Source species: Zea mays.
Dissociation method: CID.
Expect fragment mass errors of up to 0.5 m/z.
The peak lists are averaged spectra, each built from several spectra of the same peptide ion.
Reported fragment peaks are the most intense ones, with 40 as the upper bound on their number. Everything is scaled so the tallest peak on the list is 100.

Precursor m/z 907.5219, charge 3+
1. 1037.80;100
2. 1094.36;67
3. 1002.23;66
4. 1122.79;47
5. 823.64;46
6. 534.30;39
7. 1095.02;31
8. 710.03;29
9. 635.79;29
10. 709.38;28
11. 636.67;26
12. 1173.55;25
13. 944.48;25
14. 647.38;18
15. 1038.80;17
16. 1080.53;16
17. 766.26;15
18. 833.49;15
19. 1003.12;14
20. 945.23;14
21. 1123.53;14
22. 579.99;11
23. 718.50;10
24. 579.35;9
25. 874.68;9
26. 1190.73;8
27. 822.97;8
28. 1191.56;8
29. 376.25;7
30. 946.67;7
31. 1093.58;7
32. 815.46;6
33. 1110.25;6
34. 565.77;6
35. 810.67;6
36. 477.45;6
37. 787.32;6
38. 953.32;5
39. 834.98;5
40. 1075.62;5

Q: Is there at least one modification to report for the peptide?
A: Yes, modified as follows: a TMT 6/10/11-plex tag on the N-terminus, a TMT 6/10/11-plex tag on K2, carbamidomethylation on C5 and a TMT 6/10/11-plex tag on K18.

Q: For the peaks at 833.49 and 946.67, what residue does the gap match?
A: For a gap of 113.18, the match is leucine or isoleucine (L/I), with residue mass 113.08.

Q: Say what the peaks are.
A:
y1: 376.25
y2: 477.45
y3: 534.30
y4: 647.38
y5: 718.50
y6: 833.49
y7: 946.67
y8: 1075.62
y9: 1190.73
b3: 787.32
b6 2+: 579.35
b7 2+: 635.79
b8 2+: 709.38
b9 2+: 766.26
b10 2+: 823.64
b12 2+: 944.48
b13 2+: 1002.23
b14 2+: 1037.80
b15 2+: 1094.36
b16 2+: 1122.79
y6-H2O: 815.46
b17 2+ or y9-NH3: 1173.55

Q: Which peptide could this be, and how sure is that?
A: [TMT6plex]-EK[TMT6plex]APC[Carbamidomethyl]IIFIDEIDAIGTK[TMT6plex]
Conf.: near certain, 99%
Could also be: nothing close

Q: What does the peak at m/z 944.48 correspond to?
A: The peak at m/z 944.48 comes from b12 2+, that is, the first 12 residues (EKAPCIIFIDEI), charge 2+.